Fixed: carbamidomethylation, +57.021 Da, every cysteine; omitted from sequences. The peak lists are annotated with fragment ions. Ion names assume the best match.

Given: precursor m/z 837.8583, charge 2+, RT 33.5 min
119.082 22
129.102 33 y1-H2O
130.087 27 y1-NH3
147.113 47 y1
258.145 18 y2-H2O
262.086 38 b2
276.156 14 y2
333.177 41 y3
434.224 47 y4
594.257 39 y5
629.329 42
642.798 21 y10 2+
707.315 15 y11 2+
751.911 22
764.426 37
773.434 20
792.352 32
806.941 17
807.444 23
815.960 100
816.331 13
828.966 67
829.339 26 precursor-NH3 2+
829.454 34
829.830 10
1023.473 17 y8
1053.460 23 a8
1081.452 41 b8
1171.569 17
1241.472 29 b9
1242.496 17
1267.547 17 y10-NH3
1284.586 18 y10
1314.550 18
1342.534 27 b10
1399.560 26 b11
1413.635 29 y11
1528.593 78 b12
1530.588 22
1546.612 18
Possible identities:
1) TCENFRCLCTGEK (very strong)
Mods: only the fixed ones
Calculated monoisotopic mass: 1673.6960 Da
Precursor error: +3.6 ppm
Share of listed intensity explained: 56%
Cleavages seen: 8 of 12
Order not shown by the fragments: T1-C2, N4-F5, R6-L8

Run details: Taxonomy: Homo sapiens. Conditions of this sample: strain: U2OS; treatment: hydroxyurea; time: 24 h; extract: His10-SUMO-2 conjugate purification (denaturing). The peptides come from proteins digested with trypsin. The technique used to fragment the peptides was HCD.